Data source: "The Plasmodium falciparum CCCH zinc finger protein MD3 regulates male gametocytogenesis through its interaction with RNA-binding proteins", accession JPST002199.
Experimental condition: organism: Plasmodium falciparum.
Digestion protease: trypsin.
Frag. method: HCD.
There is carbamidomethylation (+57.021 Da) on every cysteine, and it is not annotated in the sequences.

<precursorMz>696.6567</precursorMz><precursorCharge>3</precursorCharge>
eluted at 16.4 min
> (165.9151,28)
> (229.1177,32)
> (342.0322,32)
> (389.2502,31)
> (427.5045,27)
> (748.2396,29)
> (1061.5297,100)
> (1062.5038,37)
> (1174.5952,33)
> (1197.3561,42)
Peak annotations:
- b(2), 229.1177
- y(3), 389.2502
- y(9), 1061.5297
- y(10), 1174.5952
Putative peptide: IDNNNDNNISNDENINKK [60%]
Observed mass: 2086.948 Da